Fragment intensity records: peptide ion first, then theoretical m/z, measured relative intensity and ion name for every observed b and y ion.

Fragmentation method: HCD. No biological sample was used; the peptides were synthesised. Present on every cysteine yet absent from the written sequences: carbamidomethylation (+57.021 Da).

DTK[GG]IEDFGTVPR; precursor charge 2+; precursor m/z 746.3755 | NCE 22
272.172 [80] (y2)
371.240 [18] (y3)
459.220 [63] (b3)
529.309 [23] (y5)
572.304 [37] (b4)
638.338 [65] (y10^2)
676.378 [31] (y6)
688.862 [32] (y11^2)
701.346 [21] (b5)
791.405 [38] (y7)
816.373 [19] (b6)
920.447 [100] (y8)
963.442 [16] (b7)
1033.531 [89] (y9)
1121.511 [12] (b9)
1220.579 [60] (b10)

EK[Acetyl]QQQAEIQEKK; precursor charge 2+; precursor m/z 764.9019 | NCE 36
147.113 [48] (y1)
275.208 [85] (y2)
300.155 [81] (b2)
404.250 [50] (y3)
428.214 [18] (b3)
532.309 [70] (y4)
645.393 [60] (y5)
774.436 [44] (y6)
845.473 [100] (y7)
973.531 [41] (y8)
1101.590 [56] (y9)
1229.648 [18] (y10)

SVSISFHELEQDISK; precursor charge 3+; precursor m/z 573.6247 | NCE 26
187.108 [15] (b2)
234.145 [3] (y2)
274.140 [2] (b3)
347.229 [2] (y3)
549.775 [4] (y9^2)
590.314 [1] (y5)
623.309 [3] (y10^2)
666.825 [15] (y11^2)
719.357 [2] (y6)
723.367 [7] (y12^2)
758.383 [3] (b7)
766.883 [100] (y13^2)
816.417 [1] (y14^2)
832.441 [2] (y7)
961.484 [3] (y8)
1098.543 [2] (y9)
1332.643 [1] (y11)

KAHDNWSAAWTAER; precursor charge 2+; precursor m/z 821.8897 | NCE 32
175.119 [28] (y1)
200.139 [5] (b2)
304.162 [4] (y2)
337.198 [22] (b3)
375.199 [9] (y3)
452.225 [22] (b4)
476.246 [18] (y4)
566.268 [6] (b5)
662.326 [16] (y5)
722.324 [100] (y12^2)
733.363 [20] (y6)
752.347 [7] (b6)
757.842 [24] (y13^2)
804.400 [29] (y7)
839.379 [2] (b7)
891.432 [61] (y8)
910.417 [3] (b8)
981.454 [6] (b9)
1077.511 [35] (y9)
1167.533 [4] (b10)
1191.554 [54] (y10)
1268.581 [1] (b11)
1306.581 [58] (y11)
1443.640 [7] (y12)
1468.660 [3] (b13)
1514.677 [6] (y13)

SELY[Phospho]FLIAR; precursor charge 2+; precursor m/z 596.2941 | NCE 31
175.119 [20] (y1)
217.082 [80] (b2)
246.156 [47] (y2)
330.166 [16] (b3)
359.240 [45] (y3)
472.324 [33] (y4)
488.257 [59] (y7^2)
573.196 [13] (b4)
619.393 [81] (y5)
720.264 [4] (b5)
833.348 [3] (b6)
862.422 [100] (y6)
975.506 [75] (y7)

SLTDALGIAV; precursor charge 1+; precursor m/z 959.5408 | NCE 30
189.123 [12] (y2)
201.123 [16] (b2)
302.171 [10] (b3)
302.207 [5] (y3)
417.198 [23] (b4)
488.235 [62] (b5)
601.319 [23] (b6)
658.341 [100] (b7)
771.425 [23] (b8)
842.462 [6] (b9)